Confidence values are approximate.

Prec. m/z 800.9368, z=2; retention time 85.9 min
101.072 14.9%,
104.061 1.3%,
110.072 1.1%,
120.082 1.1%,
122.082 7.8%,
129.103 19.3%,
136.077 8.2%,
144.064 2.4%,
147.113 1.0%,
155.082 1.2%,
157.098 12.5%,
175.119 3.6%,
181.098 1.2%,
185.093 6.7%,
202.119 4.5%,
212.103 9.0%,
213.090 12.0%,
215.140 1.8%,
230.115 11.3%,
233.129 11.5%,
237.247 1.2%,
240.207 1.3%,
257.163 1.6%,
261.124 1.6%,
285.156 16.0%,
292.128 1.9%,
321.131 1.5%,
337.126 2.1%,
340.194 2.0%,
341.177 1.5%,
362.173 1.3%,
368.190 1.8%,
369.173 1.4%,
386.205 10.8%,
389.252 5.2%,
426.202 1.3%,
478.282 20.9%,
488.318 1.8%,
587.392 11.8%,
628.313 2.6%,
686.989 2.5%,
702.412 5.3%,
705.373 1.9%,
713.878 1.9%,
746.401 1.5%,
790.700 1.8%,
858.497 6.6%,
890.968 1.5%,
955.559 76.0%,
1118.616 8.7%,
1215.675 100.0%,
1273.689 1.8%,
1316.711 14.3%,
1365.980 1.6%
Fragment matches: 175.119: y1, 389.252: y3, 488.318: y4, 587.392: y5, 702.412: y6, 858.497: y8, 955.559: y9, 478.282: y9^2, 1118.616: y10, 1215.675: y11, 1316.711: y12, 157.098: b2, 285.156: b3, 386.205: b4, 713.878: y13-18^2, 368.190: b4-18, 369.173: b4-17, 628.313: b6-18, 129.103: a2, 257.163: a3, 155.082: PG internal, 202.119: QT-28 internal, 212.103: QT-18 internal, 215.140: TI internal, 230.115: QT internal, 233.129: PY-28 internal, 261.124: PY internal, 362.173: TPY internal, 101.072: immonium Q, 136.077: immonium Y
Rank 1: GVQTPYPGVDVVTIR
Estimated confidence: high
Runners-up: n/a
Chemical formula: C72H117N19O22
Calculated monoisotopic mass: 1599.8621 Da
Precursor mass error: -1.9 ppm
Bonds covered: 11 of 14
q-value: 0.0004
Source protein: Isopropylmalate dehydrogenase-like domain-containing protein (GSPATT00025896001, A0EE35)
Location: 119-133
Taxon: Paramecium tetraurelia
Measured neutral mass: 1599.859 Da
Order taken from the database: G1-V2, G8-V9, T13-I14

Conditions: Organism of origin: Paramecium tetraurelia. Conditions of this sample: material: whole-cell extract; time: beginning of sexual cycle (meiosis); medium: WGP medium, then starved; extract: anti-FLAG immunoprecipitate. Digestion of the proteins employed trypsin. Acquired on Q Exactive.